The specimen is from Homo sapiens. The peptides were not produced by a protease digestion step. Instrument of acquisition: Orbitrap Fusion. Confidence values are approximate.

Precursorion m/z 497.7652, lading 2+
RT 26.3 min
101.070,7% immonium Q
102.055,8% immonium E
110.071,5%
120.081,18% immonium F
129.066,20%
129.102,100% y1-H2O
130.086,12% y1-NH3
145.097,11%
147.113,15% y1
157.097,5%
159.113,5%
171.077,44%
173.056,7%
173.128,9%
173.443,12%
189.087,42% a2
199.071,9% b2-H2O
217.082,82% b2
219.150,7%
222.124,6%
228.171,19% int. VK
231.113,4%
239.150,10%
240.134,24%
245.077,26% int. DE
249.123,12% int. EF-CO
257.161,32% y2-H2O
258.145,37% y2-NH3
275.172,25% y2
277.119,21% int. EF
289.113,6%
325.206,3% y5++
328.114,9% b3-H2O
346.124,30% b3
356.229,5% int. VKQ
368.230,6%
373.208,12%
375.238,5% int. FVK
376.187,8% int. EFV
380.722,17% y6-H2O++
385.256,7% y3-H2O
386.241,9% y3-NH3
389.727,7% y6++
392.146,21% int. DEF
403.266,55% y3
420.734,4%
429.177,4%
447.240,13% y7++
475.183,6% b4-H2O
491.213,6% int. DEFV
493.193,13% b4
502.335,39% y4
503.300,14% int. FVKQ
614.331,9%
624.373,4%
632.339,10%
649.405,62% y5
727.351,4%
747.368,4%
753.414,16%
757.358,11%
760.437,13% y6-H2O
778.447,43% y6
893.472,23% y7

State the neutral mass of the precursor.
A neutral mass of 993.516 Da follows from (m/z − 1.00728) × 2.

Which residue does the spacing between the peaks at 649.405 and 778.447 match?
The distance between the peaks is 129.042, which fits the residue mass of glutamate (E), 129.043.

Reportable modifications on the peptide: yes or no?
None.

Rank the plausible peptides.
- TDEFVKQK, probability 99%